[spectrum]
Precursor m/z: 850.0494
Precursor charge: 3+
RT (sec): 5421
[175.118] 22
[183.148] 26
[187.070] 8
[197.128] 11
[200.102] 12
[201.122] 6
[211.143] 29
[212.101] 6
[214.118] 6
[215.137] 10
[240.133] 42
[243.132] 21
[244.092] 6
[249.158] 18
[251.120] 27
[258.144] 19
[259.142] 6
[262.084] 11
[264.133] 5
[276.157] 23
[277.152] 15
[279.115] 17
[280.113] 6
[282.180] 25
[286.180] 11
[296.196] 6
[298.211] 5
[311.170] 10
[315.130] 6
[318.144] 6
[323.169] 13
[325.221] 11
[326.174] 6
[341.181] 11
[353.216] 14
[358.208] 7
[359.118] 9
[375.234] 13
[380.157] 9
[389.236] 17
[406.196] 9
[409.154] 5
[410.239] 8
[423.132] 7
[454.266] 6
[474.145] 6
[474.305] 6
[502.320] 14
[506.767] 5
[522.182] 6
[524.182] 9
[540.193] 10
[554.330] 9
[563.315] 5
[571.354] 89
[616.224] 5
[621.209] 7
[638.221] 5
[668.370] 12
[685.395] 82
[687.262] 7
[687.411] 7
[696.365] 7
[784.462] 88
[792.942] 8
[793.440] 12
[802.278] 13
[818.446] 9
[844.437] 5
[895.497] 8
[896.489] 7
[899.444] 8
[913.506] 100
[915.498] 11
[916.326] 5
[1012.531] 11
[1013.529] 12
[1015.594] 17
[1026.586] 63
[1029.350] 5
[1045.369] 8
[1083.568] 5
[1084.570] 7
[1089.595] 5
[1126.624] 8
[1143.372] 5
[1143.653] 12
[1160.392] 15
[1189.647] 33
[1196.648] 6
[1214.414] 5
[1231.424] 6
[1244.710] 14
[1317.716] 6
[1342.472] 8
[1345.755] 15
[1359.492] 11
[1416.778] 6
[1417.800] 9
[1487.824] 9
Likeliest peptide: MFTC(cam)FDNEDAQYLEVNPVVTR
Estimated confidence: firm
PTMs: carbamidomethylation on C4
Formula: C111H166N28O37S2
Monoisotopic mass: 2547.1410 Da
Error: -5.7 ppm
Bond coverage: 18 of 20
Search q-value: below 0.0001
Taxon: Nitrospira moscoviensis
Observed mass: 2547.126 Da
Stretches of unproven order: M1-F2, V19-T20
Peak labels:
ion	m/z
y1	175.12
internal DA	187.07
internal PV	197.13
internal AQ	200.10
internal VT	201.12
internal NP	212.10
internal VN	214.12
internal LE-CO	215.14
internal LE	243.13
internal NE	244.09
internal YL-CO	249.16
a2	251.12
y2-NH3	259.14
internal TC(cam)	262.08
internal YL	277.15
b2	279.12
y5++	286.18
internal PVV	296.20
internal VNP	311.17
internal DAQ	315.13
y3-NH3	358.21
internal DNE	359.12
y3	375.23
b3	380.16
internal YLE	406.20
internal FTC(cam)	409.15
internal VNPV	410.24
internal C(cam)FD	423.13
internal DNED	474.15
y4	474.31
b4-H2O	522.18
internal TC(cam)FD	524.18
b4	540.19
y5-NH3	554.33
y5	571.35
y6-NH3	668.37
y6	685.40
b5	687.26
y7	784.46
b6	802.28
y8-H2O	895.50
y8-NH3	896.49
y8	913.51
b7	916.33
y9	1026.59
b8	1045.37
b9-NH3	1143.37
b9	1160.39
y10	1189.65
b10-NH3	1214.41
b10	1231.42
y11	1317.72
b11-NH3	1342.47
b11	1359.49

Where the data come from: The biological material was derived from Nitrospira moscoviensis. Experimental condition: run type: fraction series; strain: M-1; genome: NZ_CP011801.1; material: cells; medium: NOB mineral salts medium with nitrite; setting: membrane bioreactor, steady state; extract: soluble protein fraction, high pH reversed-phase fractionated; fraction: high pH fraction 6. The sample was digested using trypsin. Source instrument: Q Exactive.